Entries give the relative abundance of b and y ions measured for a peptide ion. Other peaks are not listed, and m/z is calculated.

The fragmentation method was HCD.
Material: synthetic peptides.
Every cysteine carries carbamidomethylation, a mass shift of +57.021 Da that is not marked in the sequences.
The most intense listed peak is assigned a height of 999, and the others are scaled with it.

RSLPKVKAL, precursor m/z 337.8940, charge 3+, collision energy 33
pic 132.102 / 190 "y1"
pic 203.139 / 70 "y2"
pic 244.140 / 529 "b2"
pic 328.229 / 30 "y6++"
pic 331.234 / 200 "y3"
pic 341.224 / 90 "b6++"
pic 357.224 / 999 "b3"
pic 405.271 / 50 "b7++"
pic 430.302 / 100 "y4"
pic 440.790 / 20 "b8++"
pic 454.277 / 50 "b4"
pic 558.397 / 80 "y5"
pic 582.372 / 280 "b5"
pic 655.450 / 40 "y6"
pic 681.441 / 120 "b6"

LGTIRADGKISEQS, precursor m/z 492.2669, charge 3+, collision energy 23
pic 106.050 / 160 "y1"
pic 171.113 / 160 "b2"
pic 234.108 / 37 "y2"
pic 272.160 / 25 "b3"
pic 364.208 / 12 "b7++"
pic 513.309 / 12 "b10++"
pic 545.778 / 25 "y10++"
pic 602.320 / 99 "y11++"
pic 621.346 / 99 "b12++"
pic 652.844 / 456 "y12++"
pic 681.355 / 999 "y13++"
pic 685.375 / 197 "b13++"
pic 727.410 / 25 "b7"
pic 748.384 / 12 "y7"

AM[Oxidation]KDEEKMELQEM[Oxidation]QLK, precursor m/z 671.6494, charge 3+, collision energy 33
pic 147.113 / 753 "y1"
pic 219.080 / 782 "b2"
pic 260.197 / 420 "y2"
pic 296.126 / 29 "b5++"
pic 347.175 / 87 "b3"
pic 388.255 / 217 "y3"
pic 396.700 / 43 "y6++"
pic 424.695 / 130 "b7++"
pic 453.242 / 87 "y7++"
pic 462.202 / 217 "b4"
pic 490.215 / 232 "b8++"
pic 535.291 / 391 "y4"
pic 554.736 / 304 "b9++"
pic 591.244 / 174 "b5"
pic 611.278 / 232 "b10++"
pic 647.331 / 203 "y10++"
pic 664.333 / 767 "y5"
pic 675.307 / 130 "b11++"
pic 711.852 / 145 "y11++"
pic 720.287 / 290 "b6"
pic 739.829 / 130 "b12++"
pic 776.373 / 261 "y12++"
pic 792.392 / 796 "y6"
pic 813.346 / 116 "b13++"
pic 833.887 / 622 "y13++"
pic 848.382 / 188 "b7"
pic 877.376 / 58 "b14++"
pic 897.934 / 999 "y14++"
pic 905.476 / 637 "y7"
pic 933.918 / 29 "b15++"
pic 979.422 / 43 "b8"
pic 1034.519 / 478 "y8"
pic 1108.465 / 58 "b9"
pic 1165.559 / 290 "y9"
pic 1221.549 / 58 "b10"
pic 1293.654 / 43 "y10"

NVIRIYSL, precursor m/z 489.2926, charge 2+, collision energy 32
pic 132.102 / 230 "y1"
pic 214.119 / 150 "b2"
pic 219.134 / 250 "y2"
pic 483.304 / 90 "b4"
pic 596.388 / 90 "b5"
pic 651.382 / 250 "y5"
pic 759.451 / 160 "b6"
pic 764.466 / 999 "y6"
pic 846.483 / 60 "b7"
pic 863.535 / 50 "y7"

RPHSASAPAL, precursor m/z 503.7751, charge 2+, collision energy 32
pic 132.102 / 70 "y1"
pic 203.139 / 40 "y2"
pic 254.161 / 90 "b2"
pic 275.148 / 30 "b5++"
pic 300.192 / 370 "y3"
pic 318.664 / 70 "b6++"
pic 354.183 / 200 "b7++"
pic 371.229 / 20 "y4"
pic 391.220 / 20 "b3"
pic 402.709 / 130 "b8++"
pic 438.228 / 60 "b9++"
pic 549.289 / 40 "b5"
pic 636.321 / 100 "b6"
pic 707.358 / 999 "b7"
pic 875.448 / 150 "b9"

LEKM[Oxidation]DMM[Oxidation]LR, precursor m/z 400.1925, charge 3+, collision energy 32
pic 175.119 / 827 "y1"
pic 243.134 / 131 "b2"
pic 288.203 / 515 "y2"
pic 317.149 / 40 "b5++"
pic 382.669 / 131 "b6++"
pic 435.238 / 61 "y3"
pic 478.722 / 272 "y7++"
pic 543.243 / 101 "y8++"
pic 566.279 / 252 "y4"
pic 633.291 / 50 "b5"
pic 681.306 / 444 "y5"
pic 764.332 / 999 "b6"
pic 828.341 / 202 "y6"